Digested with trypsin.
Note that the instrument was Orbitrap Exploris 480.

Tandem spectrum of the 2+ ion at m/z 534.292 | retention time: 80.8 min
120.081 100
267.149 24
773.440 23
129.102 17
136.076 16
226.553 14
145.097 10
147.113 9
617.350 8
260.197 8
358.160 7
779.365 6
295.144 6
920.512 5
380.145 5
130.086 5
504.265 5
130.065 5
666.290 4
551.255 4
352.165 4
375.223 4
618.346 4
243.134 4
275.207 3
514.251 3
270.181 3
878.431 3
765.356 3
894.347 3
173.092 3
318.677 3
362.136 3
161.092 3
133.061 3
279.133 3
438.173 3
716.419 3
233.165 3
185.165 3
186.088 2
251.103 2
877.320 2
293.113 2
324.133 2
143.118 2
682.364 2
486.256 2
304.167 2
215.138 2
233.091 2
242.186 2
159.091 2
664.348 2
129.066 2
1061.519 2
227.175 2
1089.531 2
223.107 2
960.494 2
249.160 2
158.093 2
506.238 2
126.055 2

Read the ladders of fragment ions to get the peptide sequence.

Precursor at m/z 534.292 and 2+, hence neutral mass 1066.569 Da.

From the C-terminus, the y series, with water plus one proton (19.018) as its origin:
y1 147.113: +128.095 = K
y2 260.197: +113.084 = L/I
y3 375.223: +115.026 = D
y4 504.265: +129.042 = E
y5 617.350: +113.085 = L/I
y6 716.419: +99.069 = V
y7 773.440: +57.021 = G
y8 920.512: +147.072 = F
From the final y ion to the full peptide (MH+): 147.06 = F

b ladder, starting at 1.007 for a proton, read from the N-terminus:
b2 295.144: +294.137 = maybe F + F
b3 352.165: +57.021 = G

The peptide matched here is FFGVIEDLK; its mass is calculated as 1066.570 Da. Telling L from I takes more than these masses.

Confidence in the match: firm, 99%
Ion assignments: Imm-F = 120.08, a2 = 267.15, y7 = 773.44, y1-H2O = 129.10, y1 = 147.11, y5 = 617.35, y2 = 260.20, int(IED) = 358.16, b2 = 295.14, y8 = 920.51, y1-NH3 = 130.09, y4 = 504.27, b3 = 352.17, y3 = 375.22, int(IE) = 243.13, int(GVI) = 270.18, y6 = 716.42, y4-H2O = 486.26, int(FGV) = 304.17, int(IE-CO) = 215.14, y2-H2O = 242.19